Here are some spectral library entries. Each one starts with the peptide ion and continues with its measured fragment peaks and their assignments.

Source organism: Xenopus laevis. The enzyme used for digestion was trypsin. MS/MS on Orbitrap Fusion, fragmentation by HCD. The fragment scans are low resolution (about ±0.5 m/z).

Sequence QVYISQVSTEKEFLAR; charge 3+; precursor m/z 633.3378
129.05	487	?
130.12	272	?
136.01	926	imm. Y
147.01	323	?
182.11	331	?
183.10	522	?
200.09	751	a2
201.04	234	?
210.15	255	b2-H2O
216.06	510	?
228.07	267	b2
249.09	368	?
315.19	143	?
342.23	173	y3-NH3
359.36	125	y3
362.79	129	?
373.32	203	?
375.08	117	?
433.44	113	?
441.12	124	?
486.11	132	b4-H2O
487.33	130	?
488.17	131	y4-H2O or y8-H2O^2
498.40	223	?
506.20	174	y4
507.08	172	?
540.77	479	y9^2
584.36	149	?
590.38	305	y10^2
599.72	283	?
627.51	688	p-H2O^3
646.36	322	?
697.91	999	y12^2
698.77	473	?
701.07	184	?
754.40	401	y13^2
755.25	258	?
763.39	212	y6
764.49	165	?
775.38	196	?
833.31	167	?
835.76	217	y14^2
836.75	387	?
875.37	213	y7-NH3
892.40	210	y7
893.41	239	?
900.31	129	?
923.40	125	?
938.43	114	?
993.51	287	y8
994.48	204	y8 iso1
995.37	93	?
1036.20	106	?
1039.39	108	?
1062.53	155	?
1080.50	623	y9
1081.39	511	y9 iso1
1082.43	205	?
1179.46	250	y10
1180.50	339	?
1198.44	120	?
1307.54	151	y11
1394.63	96	y12
1395.60	154	?
Certainty: very strong, 99%

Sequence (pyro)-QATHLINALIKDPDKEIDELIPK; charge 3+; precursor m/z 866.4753
129.16	794	y1-H2O
130.04	289	?
136.05	429	?
147.11	327	y1
159.09	308	?
183.09	209	b2
201.20	234	?
226.03	379	y2-H2O
244.11	999	y2
245.08	306	?
262.13	177	?
283.25	182	?
326.16	149	?
327.01	170	?
330.17	153	?
355.13	205	?
415.16	183	?
421.09	458	b4
485.16	268	?
490.17	150	?
495.27	149	?
498.17	200	?
506.46	249	?
507.27	218	?
513.15	281	?
534.31	194	b5
549.17	160	?
572.00	157	?
626.22	174	?
647.33	233	b6
648.37	215	?
672.42	148	?
690.85	182	b13-H2O^2
718.62	193	?
748.57	230	b14-H2O^2
754.39	375	?
761.29	174	b7
786.35	177	?
798.96	175	?
821.66	211	b15^2
822.31	207	?
883.03	345	?
942.48	270	b17^2
943.47	234	?
945.03	380	?
951.99	237	?
958.84	228	?
981.32	211	?
1020.28	155	?
1031.39	173	?
1058.34	270	b10
1065.03	337	b19^2
1066.00	204	?
1073.05	203	?
1108.31	202	?
1121.11	544	b20^2
1121.98	258	?
1167.87	259	?
1177.71	201	b21^2
1178.57	284	?
1230.49	183	?
1246.53	161	?
1323.67	227	?
1436.75	183	?
Certainty: very strong, 99%

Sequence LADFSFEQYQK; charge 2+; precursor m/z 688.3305
129.01	999	y1-H2O
130.07	299	?
136.04	553	imm. Y
147.07	342	y1
157.03	396	a2
185.10	379	b2
201.10	210	?
228.15	198	?
230.13	223	?
233.14	222	?
235.15	326	?
272.16	209	a3
300.13	330	b3
301.05	110	?
315.08	102	?
324.23	126	?
348.13	105	y5^2
371.22	138	?
400.22	111	?
403.06	123	?
438.28	196	y3
444.18	166	?
469.20	124	?
486.27	159	?
527.28	271	?
545.19	168	?
548.29	181	y4-H2O
549.26	210	y4-NH3
550.24	176	?
566.03	149	?
620.08	365	?
673.33	186	?
674.51	233	?
719.19	329	?
740.19	153	?
771.36	138	?
786.31	203	?
787.38	134	?
789.52	152	?
803.39	262	?
820.33	119	?
839.47	156	?
842.37	301	y6
886.31	115	?
896.25	138	?
917.37	129	?
929.18	514	?
930.27	153	?
931.38	168	?
985.36	264	?
986.33	170	?
1032.44	142	?
1035.29	94	?
1076.49	103	y8
1095.46	104	?
1096.51	247	?
1097.45	199	?
1104.48	98	?
1114.42	105	?
1174.55	109	?
1191.40	252	y9
1192.41	242	?
1262.48	135	y10
1263.56	152	?
Certainty: very strong, 99%